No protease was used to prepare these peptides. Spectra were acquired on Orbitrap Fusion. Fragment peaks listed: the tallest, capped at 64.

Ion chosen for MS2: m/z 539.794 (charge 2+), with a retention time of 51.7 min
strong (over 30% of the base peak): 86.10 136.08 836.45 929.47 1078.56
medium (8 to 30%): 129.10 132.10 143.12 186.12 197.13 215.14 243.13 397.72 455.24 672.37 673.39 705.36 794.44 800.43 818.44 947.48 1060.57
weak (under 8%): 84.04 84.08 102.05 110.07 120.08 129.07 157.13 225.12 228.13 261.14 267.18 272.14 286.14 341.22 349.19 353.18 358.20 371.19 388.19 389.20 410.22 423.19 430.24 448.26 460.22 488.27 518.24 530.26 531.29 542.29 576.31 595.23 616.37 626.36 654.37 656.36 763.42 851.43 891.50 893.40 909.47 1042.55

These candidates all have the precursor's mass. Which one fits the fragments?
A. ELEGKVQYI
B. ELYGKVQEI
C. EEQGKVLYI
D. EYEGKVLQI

Candidate B: ELYGKVQEI.

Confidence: firm, 99%
Fragment ions: 132.10 is y1 +I | 261.14 is y2 +E | 389.20 is y3 +Q | 488.27 is y4 +V | 616.37 is y5 +K | 673.39 is y6 +G | 836.45 is y7 +Y | 243.13 is b2 +EL | 818.44 is b7 | 947.48 is b8 +E | 371.19 is y3-H2O | 656.36 is y6-NH3 | 410.22 is y7-NH3^2 | 225.12 is b2-H2O | 388.19 is b3-H2O | 672.37 is b6-H2O | 800.43 is b7-H2O | 929.47 is b8-H2O | 102.05 is a1 | 215.14 is a2 | 186.12 is int. GK | 228.13 is int. VQ | 349.19 is int. YGK | 448.26 is int. YGKV | 84.04 is E-H2O immonium | 84.08 is K-NH3 immonium | 86.10 is L/I immonium | 136.08 is Y immonium
Probably mixed in: GLDPNKPPEL, 2+, precursor 540.29. Ions: 286.14 is b3 | 358.20 is y3 | 794.44 is y7 | 909.47 is y8